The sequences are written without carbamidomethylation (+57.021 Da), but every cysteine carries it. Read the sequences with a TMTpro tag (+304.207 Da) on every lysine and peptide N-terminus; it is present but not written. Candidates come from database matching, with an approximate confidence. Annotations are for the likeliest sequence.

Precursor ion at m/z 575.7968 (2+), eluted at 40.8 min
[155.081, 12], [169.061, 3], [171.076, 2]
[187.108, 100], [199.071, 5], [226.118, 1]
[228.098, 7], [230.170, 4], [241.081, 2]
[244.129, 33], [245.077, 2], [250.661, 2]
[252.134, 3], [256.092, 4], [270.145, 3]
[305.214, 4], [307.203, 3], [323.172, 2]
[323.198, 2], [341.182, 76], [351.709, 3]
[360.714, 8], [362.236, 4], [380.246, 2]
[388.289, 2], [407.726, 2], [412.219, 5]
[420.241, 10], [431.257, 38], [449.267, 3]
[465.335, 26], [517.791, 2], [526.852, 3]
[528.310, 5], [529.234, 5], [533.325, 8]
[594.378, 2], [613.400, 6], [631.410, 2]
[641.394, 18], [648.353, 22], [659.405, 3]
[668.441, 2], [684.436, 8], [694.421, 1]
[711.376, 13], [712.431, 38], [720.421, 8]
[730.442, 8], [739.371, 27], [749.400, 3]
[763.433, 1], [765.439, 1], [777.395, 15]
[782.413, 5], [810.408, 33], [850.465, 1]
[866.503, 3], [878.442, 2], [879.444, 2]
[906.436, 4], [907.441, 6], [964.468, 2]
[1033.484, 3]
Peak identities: 187.11: y2; 341.18: y4; 431.26: b2-H3PO4; 712.43: b5-H3PO4; 810.41: b5; 244.13: y3; 739.37: b4; 641.39: b4-H3PO4; 711.38: a4; 155.08: int PG; 782.41: a5; 412.22: y5; 528.31: b3-H3PO4; 529.23: b2; 362.24: b1; 305.21: tag ion; 252.13: int PGP; 866.50: b7-H3PO4; 323.17: y4-H2O; 226.12: y3-H2O
ID: GS(+79.97)PLAPGPA, probability 99%
Mods: phosphorylation on S2 | Monoisotopic mass: 1149.5756 Da | Precursor error: +3.0 ppm | Backbone bonds with an ion: 6 of 8 | Taxon: Homo sapiens | Cleavage: one end was not made by the enzyme | Stretches of unproven order: P3-L4, P8-A9

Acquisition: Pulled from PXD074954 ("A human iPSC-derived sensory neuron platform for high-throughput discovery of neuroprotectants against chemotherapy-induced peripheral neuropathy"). Species: Homo sapiens. Sample details: run type: fraction series; extract: Fe-NTA phosphopeptide enrichment; fraction: 21. Protein digestion was performed with trypsin. For these measurements the instrument was Orbitrap Ascend and fragmentation was done by HCD.